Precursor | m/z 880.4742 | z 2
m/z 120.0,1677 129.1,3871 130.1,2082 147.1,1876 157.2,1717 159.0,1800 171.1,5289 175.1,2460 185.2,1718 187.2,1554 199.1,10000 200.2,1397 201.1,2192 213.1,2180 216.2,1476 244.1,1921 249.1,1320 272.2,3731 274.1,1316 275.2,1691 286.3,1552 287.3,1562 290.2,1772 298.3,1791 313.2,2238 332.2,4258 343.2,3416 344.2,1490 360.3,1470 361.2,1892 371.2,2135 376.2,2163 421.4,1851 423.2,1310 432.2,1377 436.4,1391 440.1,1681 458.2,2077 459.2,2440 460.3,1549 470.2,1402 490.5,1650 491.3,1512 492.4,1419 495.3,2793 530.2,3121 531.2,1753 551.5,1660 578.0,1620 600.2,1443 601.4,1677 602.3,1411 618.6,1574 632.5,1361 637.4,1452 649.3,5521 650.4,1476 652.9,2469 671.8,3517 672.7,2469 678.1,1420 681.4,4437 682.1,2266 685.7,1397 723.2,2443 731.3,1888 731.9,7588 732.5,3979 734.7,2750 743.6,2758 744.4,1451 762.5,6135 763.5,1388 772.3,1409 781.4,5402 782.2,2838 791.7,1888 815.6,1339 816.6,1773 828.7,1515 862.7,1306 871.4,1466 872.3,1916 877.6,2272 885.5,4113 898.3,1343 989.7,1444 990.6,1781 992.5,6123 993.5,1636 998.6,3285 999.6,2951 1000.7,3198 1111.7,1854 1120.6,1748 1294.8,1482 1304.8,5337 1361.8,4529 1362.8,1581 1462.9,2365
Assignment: VVVTGPSKDDIPMFVR, probability 99%
PTMs: none
Monoisotopic mass: 1758.9338 Da
Error: +0.0 ppm
Share of listed intensity explained: 39%
Cleavages seen: 12 of 15
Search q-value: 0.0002
Protein match: Glyceraldehyde-3-phosphate dehydrogenase (gapA, P57384)
Position in protein: 117-132
Annotation:
- 120.0: imm(F)
- 157.2: y1-H2O
- 171.1: a2
- 175.1: y1
- 199.1: b2
- 274.1: y2
- 298.3: b3
- 421.4: y3
- 649.3: y5
- 650.4: y5 13C
- 652.9: y11++
- 681.4: y12++
- 731.9: y13++
- 762.5: y6
- 763.5: y6 13C
- 781.4: y14++
- 871.4: precursor-H2O++
- 877.6: y7
- 992.5: y8
- 993.5: y8 13C
- 998.6: b10
- 1111.7: b11
- 1120.6: y9
- 1304.8: y11
- 1361.8: y12
- 1362.8: y12 13C
- 1462.9: y13

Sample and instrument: Species of origin: Buchnera aphidicola str. APS (Acyrthosiphon pisum). The sample: strain: APS (symbiont of Acyrthosiphon pisum); material: Buchnera cells isolated from pea aphids; host: Acyrthosiphon pisum line LSR1, 4th instar. Cleaved with trypsin. Instrument of acquisition: Orbitrap Fusion. Fragment tolerance: 0.5 m/z.